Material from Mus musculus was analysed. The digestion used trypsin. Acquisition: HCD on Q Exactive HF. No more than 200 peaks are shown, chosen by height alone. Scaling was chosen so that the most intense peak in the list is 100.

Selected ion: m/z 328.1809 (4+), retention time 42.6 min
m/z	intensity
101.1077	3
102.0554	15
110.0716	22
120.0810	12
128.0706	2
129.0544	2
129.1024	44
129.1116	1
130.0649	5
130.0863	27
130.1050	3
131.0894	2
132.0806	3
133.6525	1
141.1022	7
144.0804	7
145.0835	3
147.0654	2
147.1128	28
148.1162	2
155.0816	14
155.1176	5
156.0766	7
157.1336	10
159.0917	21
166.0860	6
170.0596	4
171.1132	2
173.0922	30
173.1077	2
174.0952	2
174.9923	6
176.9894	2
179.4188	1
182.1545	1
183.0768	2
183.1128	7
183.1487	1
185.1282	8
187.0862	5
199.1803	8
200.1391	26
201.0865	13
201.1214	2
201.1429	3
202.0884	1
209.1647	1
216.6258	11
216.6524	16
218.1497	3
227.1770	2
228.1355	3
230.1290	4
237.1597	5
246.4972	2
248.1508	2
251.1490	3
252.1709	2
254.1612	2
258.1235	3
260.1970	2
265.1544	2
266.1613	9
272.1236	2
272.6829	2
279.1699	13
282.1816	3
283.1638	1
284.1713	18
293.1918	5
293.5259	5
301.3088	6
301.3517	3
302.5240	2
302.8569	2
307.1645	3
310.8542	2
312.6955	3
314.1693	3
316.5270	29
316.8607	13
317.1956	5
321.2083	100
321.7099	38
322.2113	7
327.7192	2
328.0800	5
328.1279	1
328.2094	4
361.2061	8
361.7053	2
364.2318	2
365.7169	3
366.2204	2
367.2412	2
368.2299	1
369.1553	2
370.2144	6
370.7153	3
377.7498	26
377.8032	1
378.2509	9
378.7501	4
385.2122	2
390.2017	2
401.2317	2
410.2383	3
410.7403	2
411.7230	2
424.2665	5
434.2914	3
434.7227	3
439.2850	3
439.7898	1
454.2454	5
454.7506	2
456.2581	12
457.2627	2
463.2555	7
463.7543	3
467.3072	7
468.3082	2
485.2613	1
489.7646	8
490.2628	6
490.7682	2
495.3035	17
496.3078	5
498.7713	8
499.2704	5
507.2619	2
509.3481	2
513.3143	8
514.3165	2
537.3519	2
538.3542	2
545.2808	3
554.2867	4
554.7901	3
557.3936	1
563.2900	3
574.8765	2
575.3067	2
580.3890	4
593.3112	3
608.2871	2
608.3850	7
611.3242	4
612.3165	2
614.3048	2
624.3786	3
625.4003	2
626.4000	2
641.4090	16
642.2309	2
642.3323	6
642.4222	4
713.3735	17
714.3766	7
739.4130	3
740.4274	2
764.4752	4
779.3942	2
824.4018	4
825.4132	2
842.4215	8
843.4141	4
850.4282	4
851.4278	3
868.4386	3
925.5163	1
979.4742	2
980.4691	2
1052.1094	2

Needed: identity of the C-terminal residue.
The residue is lysine (K).

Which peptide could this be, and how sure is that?
IAEAWARLDHK
Certainty: 99%

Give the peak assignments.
{"101.11": "imm(K)", "102.06": "imm(E)", "110.07": "imm(H)", "129.10": "y1-H2O", "129.11": "imm(R)", "130.09": "y1-NH3", "131.09": "y1-NH3 M+1", "147.11": "y1", "148.12": "y1 M+1", "157.13": "a2", "159.09": "imm(W)", "185.13": "b2", "266.16": "y2-H2O", "272.12": "internal AEA", "284.17": "y2", "314.17": "b3", "361.21": "y6-H2O++", "361.71": "y6-H2O++ M+1", "370.21": "y6++", "370.72": "y6++ M+1", "385.21": "b4", "454.25": "y7-H2O++", "454.75": "y7-H2O++ M+1", "456.26": "b8++", "463.26": "y7++", "463.75": "y7++ M+1", "485.26": "internal AWAR", "489.76": "y8-H2O++", "490.26": "y8-H2O++ M+1", "490.77": "y8-H2O++ M+2", "498.77": "y8++", "499.27": "y8++ M+1", "554.29": "y9-H2O++", "554.79": "y9-H2O++ M+1", "563.29": "y9++", "642.33": "b6", "739.41": "y6"}

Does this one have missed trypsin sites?
The count is 1, after R7.

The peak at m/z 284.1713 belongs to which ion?
The signal at m/z 284.1713 corresponds to y2, namely the last 2 residues (HK), charge 1+.